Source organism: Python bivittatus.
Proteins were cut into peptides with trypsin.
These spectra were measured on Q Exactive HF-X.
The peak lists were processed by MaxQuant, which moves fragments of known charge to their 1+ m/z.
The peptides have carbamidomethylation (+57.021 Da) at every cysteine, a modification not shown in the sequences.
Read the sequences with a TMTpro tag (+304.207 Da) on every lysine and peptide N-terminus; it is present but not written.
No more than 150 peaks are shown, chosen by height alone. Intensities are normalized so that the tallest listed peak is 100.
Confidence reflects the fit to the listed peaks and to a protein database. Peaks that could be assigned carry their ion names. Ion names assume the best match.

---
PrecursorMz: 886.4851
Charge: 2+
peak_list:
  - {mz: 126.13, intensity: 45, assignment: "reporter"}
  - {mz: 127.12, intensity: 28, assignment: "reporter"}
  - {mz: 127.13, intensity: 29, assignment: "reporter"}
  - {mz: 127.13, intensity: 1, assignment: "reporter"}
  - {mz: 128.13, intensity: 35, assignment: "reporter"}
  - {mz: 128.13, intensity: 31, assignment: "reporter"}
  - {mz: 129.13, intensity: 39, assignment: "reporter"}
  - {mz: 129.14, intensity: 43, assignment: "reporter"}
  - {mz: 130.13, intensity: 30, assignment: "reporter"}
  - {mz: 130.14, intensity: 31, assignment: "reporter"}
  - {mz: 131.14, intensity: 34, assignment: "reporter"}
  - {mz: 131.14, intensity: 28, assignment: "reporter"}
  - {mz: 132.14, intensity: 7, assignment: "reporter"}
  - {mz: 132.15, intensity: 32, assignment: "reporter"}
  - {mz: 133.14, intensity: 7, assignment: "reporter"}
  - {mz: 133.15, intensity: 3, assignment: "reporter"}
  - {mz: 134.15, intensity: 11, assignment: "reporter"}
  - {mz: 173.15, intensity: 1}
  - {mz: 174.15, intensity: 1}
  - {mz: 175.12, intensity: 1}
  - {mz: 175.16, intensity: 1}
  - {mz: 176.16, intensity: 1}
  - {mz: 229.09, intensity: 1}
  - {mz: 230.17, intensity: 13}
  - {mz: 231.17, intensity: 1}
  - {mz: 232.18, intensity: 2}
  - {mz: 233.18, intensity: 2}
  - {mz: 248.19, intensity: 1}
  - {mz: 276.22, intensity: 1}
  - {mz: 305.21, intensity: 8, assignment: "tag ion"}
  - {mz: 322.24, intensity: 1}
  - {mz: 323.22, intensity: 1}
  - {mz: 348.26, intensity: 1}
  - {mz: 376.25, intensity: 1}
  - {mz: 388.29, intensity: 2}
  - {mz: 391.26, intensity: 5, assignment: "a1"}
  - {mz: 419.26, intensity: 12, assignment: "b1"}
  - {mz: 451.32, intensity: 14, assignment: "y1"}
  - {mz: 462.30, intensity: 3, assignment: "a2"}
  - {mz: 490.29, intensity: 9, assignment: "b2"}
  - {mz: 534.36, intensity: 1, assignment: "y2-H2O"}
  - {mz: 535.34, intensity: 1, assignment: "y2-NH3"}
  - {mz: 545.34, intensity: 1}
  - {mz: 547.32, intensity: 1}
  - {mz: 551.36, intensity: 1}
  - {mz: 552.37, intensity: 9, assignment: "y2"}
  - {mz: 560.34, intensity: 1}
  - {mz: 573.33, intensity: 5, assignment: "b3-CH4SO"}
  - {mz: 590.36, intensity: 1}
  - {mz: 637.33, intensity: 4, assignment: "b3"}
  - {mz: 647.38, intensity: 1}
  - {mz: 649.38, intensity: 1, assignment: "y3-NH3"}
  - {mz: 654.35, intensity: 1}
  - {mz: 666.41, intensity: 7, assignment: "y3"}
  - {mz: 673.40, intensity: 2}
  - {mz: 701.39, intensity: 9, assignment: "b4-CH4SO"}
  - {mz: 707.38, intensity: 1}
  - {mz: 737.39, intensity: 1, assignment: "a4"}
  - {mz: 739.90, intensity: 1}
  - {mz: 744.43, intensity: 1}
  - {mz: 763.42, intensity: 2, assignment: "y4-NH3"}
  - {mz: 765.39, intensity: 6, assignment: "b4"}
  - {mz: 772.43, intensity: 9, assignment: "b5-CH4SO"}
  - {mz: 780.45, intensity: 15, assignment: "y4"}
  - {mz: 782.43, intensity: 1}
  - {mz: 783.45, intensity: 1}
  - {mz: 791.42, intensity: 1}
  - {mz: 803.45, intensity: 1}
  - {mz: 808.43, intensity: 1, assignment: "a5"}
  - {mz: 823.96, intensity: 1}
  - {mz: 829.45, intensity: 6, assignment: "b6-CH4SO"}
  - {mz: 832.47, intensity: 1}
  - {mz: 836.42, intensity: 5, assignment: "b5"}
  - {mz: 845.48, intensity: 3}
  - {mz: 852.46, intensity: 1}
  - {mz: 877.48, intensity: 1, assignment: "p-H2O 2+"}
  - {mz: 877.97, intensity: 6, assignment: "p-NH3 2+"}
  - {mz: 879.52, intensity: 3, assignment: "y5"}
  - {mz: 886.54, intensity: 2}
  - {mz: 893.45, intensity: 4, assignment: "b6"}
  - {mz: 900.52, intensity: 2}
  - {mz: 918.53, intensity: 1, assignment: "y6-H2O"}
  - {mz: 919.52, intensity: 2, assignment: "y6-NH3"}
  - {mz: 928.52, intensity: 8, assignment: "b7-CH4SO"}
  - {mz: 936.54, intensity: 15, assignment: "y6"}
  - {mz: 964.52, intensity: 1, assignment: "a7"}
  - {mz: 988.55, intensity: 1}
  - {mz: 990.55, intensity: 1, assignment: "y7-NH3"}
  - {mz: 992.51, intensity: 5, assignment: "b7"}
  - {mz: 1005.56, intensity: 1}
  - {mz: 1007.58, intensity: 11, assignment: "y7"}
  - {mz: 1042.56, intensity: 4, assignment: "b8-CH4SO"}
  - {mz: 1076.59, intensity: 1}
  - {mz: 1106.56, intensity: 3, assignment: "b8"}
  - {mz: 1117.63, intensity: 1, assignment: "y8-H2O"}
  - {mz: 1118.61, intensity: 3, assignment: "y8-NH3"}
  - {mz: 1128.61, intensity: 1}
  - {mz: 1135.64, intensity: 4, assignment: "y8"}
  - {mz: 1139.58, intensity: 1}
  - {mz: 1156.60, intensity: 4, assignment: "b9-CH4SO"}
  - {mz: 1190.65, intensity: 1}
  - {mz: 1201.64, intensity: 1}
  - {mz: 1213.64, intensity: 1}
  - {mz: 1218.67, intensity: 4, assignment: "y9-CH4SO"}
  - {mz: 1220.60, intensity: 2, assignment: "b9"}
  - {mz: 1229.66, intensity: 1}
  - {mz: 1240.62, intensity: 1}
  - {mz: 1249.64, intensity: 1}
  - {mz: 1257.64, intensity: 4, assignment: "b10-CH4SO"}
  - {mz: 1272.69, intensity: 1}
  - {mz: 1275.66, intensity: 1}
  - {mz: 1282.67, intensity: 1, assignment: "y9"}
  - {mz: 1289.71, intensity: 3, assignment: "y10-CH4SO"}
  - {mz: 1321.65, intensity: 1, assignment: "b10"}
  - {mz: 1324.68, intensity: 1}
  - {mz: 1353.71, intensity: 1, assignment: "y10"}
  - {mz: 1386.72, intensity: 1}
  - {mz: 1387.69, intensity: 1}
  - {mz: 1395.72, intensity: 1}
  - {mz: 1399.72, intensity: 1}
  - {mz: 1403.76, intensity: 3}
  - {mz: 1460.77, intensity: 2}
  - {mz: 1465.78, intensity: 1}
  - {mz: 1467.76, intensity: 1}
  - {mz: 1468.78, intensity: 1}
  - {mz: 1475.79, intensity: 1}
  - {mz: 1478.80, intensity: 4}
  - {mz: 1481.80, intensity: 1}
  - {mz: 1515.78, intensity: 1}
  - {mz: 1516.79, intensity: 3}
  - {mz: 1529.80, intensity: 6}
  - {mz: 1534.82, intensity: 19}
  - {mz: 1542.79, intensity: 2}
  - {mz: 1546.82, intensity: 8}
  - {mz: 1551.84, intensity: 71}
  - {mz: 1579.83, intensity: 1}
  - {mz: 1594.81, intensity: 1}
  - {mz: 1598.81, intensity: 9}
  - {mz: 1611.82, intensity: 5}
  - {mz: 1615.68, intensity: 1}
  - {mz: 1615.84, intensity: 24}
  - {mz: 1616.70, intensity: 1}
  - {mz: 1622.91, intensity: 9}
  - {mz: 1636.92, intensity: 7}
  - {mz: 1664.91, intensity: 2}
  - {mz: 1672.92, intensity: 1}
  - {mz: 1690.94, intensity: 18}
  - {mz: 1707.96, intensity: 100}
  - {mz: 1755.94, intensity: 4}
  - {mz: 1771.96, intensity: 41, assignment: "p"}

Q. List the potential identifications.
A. NAM(ox)QAGVNNTK
ID confidence: 99%
Competing matches: none

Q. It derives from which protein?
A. NADH dehydrogenase [ubiquinone] iron-sulfur protein 4, mitochondrial (NDUFS4, A0A9F2R251), residues 93 to 103.

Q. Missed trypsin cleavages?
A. Zero missed sites.